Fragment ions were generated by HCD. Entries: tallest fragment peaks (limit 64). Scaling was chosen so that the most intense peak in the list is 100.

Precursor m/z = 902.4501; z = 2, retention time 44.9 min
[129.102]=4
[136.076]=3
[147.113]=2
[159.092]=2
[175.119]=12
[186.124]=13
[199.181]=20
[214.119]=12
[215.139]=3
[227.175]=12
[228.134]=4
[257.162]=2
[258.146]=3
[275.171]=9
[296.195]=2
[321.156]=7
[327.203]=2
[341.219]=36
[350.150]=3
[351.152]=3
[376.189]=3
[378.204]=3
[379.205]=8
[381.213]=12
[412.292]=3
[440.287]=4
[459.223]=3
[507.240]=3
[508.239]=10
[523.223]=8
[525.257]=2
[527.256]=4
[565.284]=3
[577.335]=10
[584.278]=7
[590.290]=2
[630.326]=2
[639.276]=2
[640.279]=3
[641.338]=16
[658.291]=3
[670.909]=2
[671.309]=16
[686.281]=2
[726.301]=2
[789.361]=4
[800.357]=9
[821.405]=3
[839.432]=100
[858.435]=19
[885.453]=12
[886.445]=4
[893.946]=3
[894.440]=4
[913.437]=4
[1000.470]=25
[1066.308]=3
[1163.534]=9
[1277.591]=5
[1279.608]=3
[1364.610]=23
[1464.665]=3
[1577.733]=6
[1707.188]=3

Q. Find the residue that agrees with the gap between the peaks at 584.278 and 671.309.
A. That is a gap of 87.031, so it matches serine (S) (residue mass 87.032).

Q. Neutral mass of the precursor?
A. The calculation (m/z − 1.00728) × 2 returns 1802.886 Da.

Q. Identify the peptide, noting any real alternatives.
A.
1. LINVSNYSLESGHDQK (almost certain, 99%)

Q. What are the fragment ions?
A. y_1-H2O+ at 129.102, Imm-Y at 136.076, y_1+ at 147.113, a_2+ at 199.181, b_2+ at 227.175, y_2-H2O+ at 257.162, y_2-NH3+ at 258.146, y_2+ at 275.171, int(INV) at 327.203, b_3+ at 341.219, a_4+ at 412.292, b_4+ at 440.287, y_4+ at 527.256, y_5+ at 584.278, y_6+ at 671.309, y_14++ at 789.361, y_7+ at 800.357, y_8+ at 913.437, y_9+ at 1000.470, y_10+ at 1163.534, y_12+ at 1364.610, y_14+ at 1577.733

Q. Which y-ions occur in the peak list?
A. y1, y2, y4, y5, y6, y7, y8, y9, y10, y12 and y14.

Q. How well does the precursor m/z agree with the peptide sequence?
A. Calc. m/z 902.4472, error +3.2 ppm.